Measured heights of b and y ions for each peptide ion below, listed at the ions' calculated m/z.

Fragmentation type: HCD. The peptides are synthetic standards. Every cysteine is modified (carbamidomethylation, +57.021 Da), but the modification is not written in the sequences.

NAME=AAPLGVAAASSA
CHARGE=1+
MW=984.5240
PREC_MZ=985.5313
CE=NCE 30
|mass/charge|rel_int|assignment|
|---:|---:|---:|
|240.134|12|b3|
|353.218|7|b4|
|477.230|8|y6|
|509.308|100|b6|
|580.345|86|b7|
|651.382|62|b8|
|722.420|28|b9|
|809.452|5|b10|
|843.457|36|y10|

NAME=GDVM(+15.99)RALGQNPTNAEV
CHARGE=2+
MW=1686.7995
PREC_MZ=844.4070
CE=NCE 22
|mass/charge|rel_int|assignment|
|---:|---:|---:|
|247.129|7|y2|
|318.166|7|y3|
|432.209|7|y4|
|529.756|2|b10²⁺|
|575.261|4|b5|
|628.806|4|b12²⁺|
|630.309|58|y6|
|646.298|11|b6|
|685.828|27|b13²⁺|
|721.346|100|b14²⁺|
|744.352|24|y7|
|758.383|2|y14²⁺|
|759.382|42|b7|
|785.868|82|b15²⁺|
|816.403|7|b8|
|872.411|4|y8|
|929.432|22|y9|
|944.462|36|b9|
|1042.516|7|y10|
|1058.505|69|b10|
|1256.605|11|b12|
|1370.648|7|b13|
|1441.685|4|b14|

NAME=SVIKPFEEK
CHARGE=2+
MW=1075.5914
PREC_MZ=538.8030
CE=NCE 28
|mass/charge|rel_int|assignment|
|---:|---:|---:|
|147.113|16|y1|
|187.108|40|b2|
|276.155|21|y2|
|300.192|10|b3|
|389.211|5|y6²⁺|
|405.198|4|y3|
|428.287|2|b4|
|445.753|25|y7²⁺|
|495.287|6|y8²⁺|
|525.340|1|b5|
|552.266|3|y4|
|649.319|100|y5|
|672.408|1|b6|
|777.414|45|y6|
|801.451|16|b7|
|890.498|57|y7|
|930.493|9|b8|

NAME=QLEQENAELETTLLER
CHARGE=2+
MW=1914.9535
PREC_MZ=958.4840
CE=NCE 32
|mass/charge|rel_int|assignment|
|---:|---:|---:|
|175.119|40|y1|
|242.150|42|b2|
|304.162|26|y2|
|371.193|55|b3|
|417.246|41|y3|
|499.251|7|b4|
|530.330|22|y4|
|628.294|7|b5|
|631.377|26|y5|
|732.425|67|y6|
|742.337|5|b6|
|813.374|4|b7|
|861.468|72|y7|
|942.416|3|b8|
|974.552|100|y8|
|1103.594|89|y9|
|1174.631|69|y10|
|1288.674|91|y11|
|1417.717|56|y12|
|1545.776|37|y13|
|1674.818|39|y14|

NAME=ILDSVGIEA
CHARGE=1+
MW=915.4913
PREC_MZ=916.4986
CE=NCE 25
|mass/charge|rel_int|assignment|
|---:|---:|---:|
|219.098|7|y2|
|227.175|8|b2|
|332.182|3|y3|
|342.202|23|b3|
|389.203|7|y4|
|429.234|22|b4|
|488.271|18|y5|
|528.303|37|b5|
|575.304|10|y6|
|585.324|100|b6|
|690.330|5|y7|
|698.408|71|b7|
|803.415|2|y8|
|827.451|34|b8|

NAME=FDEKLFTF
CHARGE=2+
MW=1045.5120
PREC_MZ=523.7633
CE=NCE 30
|mass/charge|rel_int|assignment|
|---:|---:|---:|
|166.086|100|y1|
|263.103|53|b2|
|267.134|50|y2|
|392.145|9|b3|
|520.240|10|b4|
|633.324|37|b5|
|655.381|15|y5|
|780.393|49|b6|
|784.424|43|y6|
|881.440|34|b7|
|899.451|39|y7|

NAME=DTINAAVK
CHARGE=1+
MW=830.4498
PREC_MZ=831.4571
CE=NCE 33
|mass/charge|rel_int|assignment|
|---:|---:|---:|
|147.113|26|y1|
|217.082|24|b2|
|246.181|29|y2|
|317.218|43|y3|
|330.166|15|b3|
|388.255|41|y4|
|444.209|38|b4|
|502.298|43|y5|
|515.246|100|b5|
|586.283|52|b6|
|615.382|11|y6|
|685.352|8|b7|
|716.430|12|y7|

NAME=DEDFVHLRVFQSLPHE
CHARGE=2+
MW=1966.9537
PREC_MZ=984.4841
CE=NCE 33
|mass/charge|rel_int|assignment|
|---:|---:|---:|
|148.060|2|y1|
|245.077|4|b2|
|285.119|41|y2|
|360.104|13|b3|
|382.172|100|y3|
|495.256|2|y4|
|506.746|3|b8²⁺|
|507.172|6|b4|
|556.280|3|b9²⁺|
|582.288|3|y5|
|606.241|2|b5|
|629.814|3|b10²⁺|
|681.867|3|y11²⁺|
|693.844|13|b11²⁺|
|710.347|3|y6|
|737.360|18|b12²⁺|
|743.299|6|b6|
|793.902|4|b13²⁺|
|804.936|6|y13²⁺|
|842.428|3|b14²⁺|
|856.384|4|b7|
|857.415|3|y7|
|862.449|2|y14²⁺|
|910.958|4|b15²⁺|
|926.971|3|y15²⁺|
|1012.485|4|b8|
|1111.553|2|b9|
|1112.585|6|y9|
|1225.669|6|y10|
|1258.621|3|b10|
|1362.728|8|y11|
|1386.680|4|b11|
|1461.796|2|y12|
|1473.712|8|b12|
|1586.796|28|b13|

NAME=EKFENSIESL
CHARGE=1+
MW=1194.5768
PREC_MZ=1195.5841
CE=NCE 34
|mass/charge|rel_int|assignment|
|---:|---:|---:|
|132.102|7|y1|
|219.134|7|y2|
|258.145|53|b2|
|348.177|3|y3|
|405.213|100|b3|
|534.256|60|b4|
|648.299|27|b5|
|735.331|27|b6|
|848.415|28|b7|
|977.457|13|b8|
|1064.490|6|b9|

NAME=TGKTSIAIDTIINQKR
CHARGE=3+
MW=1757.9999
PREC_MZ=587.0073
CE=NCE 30
|mass/charge|rel_int|assignment|
|---:|---:|---:|
|159.076|5|b2|
|175.119|17|y1|
|273.161|7|y4²⁺|
|287.171|14|b3|
|303.214|7|y2|
|329.703|26|y5²⁺|
|386.245|13|y6²⁺|
|388.219|15|b4|
|431.272|11|y3|
|436.769|27|y7²⁺|
|444.245|18|b9²⁺|
|475.251|6|b5|
|494.283|19|y8²⁺|
|494.769|27|b10²⁺|
|545.315|66|y4|
|550.825|15|y9²⁺|
|586.343|34|y10²⁺|
|588.335|16|b6|
|642.885|11|y11²⁺|
|658.399|100|y5|
|659.372|57|b7|
|686.401|23|y12²⁺|
|728.904|1|b14²⁺|
|736.925|42|y13²⁺|
|771.484|22|y6|
|772.456|15|b8|
|800.973|5|y14²⁺|
|829.483|3|y15²⁺|
|872.531|19|y7|
|887.483|11|b9|
|987.558|35|y8|
|988.531|24|b10|
|1100.642|7|y9|
|1101.615|7|b11|
|1171.679|5|y10|

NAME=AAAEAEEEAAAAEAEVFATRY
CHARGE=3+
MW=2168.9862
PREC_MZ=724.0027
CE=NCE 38
|mass/charge|rel_int|assignment|
|---:|---:|---:|
|143.081|35|b2|
|182.081|17|y1|
|214.119|22|b3|
|338.182|15|y2|
|343.161|26|b4|
|414.198|15|b5|
|439.230|20|y3|
|510.267|53|y4|
|543.241|27|b6|
|657.336|100|y5|
|672.284|20|b7|
|756.404|49|y6|
|801.326|36|b8|
|872.363|40|b9|
|885.446|41|y7|
|943.400|30|b10|
|956.484|32|y8|
|1014.437|16|b11|
|1085.526|22|y9|
|1156.563|17|y10|
|1227.600|9|y11|
|1298.638|2|y12|

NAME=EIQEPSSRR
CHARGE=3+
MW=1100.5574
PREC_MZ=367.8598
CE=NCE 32
|mass/charge|rel_int|assignment|
|---:|---:|---:|
|175.119|37|y1|
|209.630|2|y3²⁺|
|253.146|7|y4²⁺|
|301.672|100|y5²⁺|
|331.220|2|y2|
|366.193|19|y6²⁺|
|418.252|2|y3|
|430.223|30|y7²⁺|
|486.765|3|y8²⁺|
|505.284|7|y4|
|602.337|17|y5|
|731.379|2|y6|

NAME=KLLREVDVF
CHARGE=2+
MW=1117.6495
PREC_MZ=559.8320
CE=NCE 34
|mass/charge|rel_int|assignment|
|---:|---:|---:|
|166.086|64|y1|
|242.186|5|b2|
|265.155|13|y2|
|320.711|2|b5²⁺|
|355.270|1|b3|
|370.245|6|b6²⁺|
|427.758|100|b7²⁺|
|477.293|31|b8²⁺|
|511.371|2|b4|
|640.414|3|b5|
|739.482|6|b6|
|764.394|3|y6|
|854.509|61|b7|
|877.478|16|y7|
|953.578|17|b8|
|990.562|14|y8|

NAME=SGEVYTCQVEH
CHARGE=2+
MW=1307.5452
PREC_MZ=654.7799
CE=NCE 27
|mass/charge|rel_int|assignment|
|---:|---:|---:|
|145.061|14|b2|
|156.077|6|y1|
|274.103|74|b3|
|285.119|5|y2|
|373.172|24|b4|
|384.188|7|y3|
|387.166|2|y6²⁺|
|468.698|6|y7²⁺|
|512.246|5|y4|
|518.232|6|y8²⁺|
|536.235|6|b5|
|637.283|2|b6|
|672.277|20|y5|
|773.325|58|y6|
|936.388|100|y7|
|1035.456|26|y8|
|1164.499|2|y9|